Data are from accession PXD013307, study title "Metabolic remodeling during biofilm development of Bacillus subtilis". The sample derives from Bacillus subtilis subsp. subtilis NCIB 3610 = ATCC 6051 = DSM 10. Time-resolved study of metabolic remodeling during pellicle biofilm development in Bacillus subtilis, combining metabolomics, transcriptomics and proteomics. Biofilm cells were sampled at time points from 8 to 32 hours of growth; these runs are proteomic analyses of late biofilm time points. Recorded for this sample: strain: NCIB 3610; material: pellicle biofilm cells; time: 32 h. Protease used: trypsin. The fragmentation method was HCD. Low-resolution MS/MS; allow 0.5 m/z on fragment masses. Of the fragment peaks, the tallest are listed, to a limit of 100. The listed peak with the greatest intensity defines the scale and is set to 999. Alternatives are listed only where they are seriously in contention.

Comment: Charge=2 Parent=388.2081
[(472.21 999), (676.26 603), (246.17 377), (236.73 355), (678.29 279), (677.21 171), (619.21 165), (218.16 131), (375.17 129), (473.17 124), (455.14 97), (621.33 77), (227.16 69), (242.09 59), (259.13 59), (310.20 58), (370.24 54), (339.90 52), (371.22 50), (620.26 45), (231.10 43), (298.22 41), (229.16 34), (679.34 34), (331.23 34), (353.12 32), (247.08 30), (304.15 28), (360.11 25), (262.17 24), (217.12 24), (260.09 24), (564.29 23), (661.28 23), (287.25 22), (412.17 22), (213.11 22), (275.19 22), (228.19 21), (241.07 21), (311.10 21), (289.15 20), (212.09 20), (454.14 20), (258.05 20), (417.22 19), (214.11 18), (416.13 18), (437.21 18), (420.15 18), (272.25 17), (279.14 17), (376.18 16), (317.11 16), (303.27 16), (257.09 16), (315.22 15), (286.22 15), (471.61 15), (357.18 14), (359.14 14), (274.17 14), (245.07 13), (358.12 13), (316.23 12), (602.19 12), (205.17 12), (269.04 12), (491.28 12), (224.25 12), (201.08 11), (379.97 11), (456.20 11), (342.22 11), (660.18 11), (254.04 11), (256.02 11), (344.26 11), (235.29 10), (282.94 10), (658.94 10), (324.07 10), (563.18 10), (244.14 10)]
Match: VGFPEAR [99%]
Mods: none
Molecular formula: C35H54N10O10
Theoretical neutral mass: 774.4024 Da
Precursor error: -1.0 ppm
Intensity explained: 61%
Protein match: Replication-associated recombination protein A (rarA, O34528)
Location: 307-313
Organism: Bacillus subtilis
Order taken from the database: A6-R7
Annotation:
ion	m/z
y4	472.21
y6	676.26
y2	246.17
y4++	236.73
y6 13C	677.21
y5	619.21
y3	375.17
y4 13C	473.17
y4-NH3	455.14
y5 13C	620.26
b3	304.15
y3 13C	376.18
y4-NH3 13C	456.20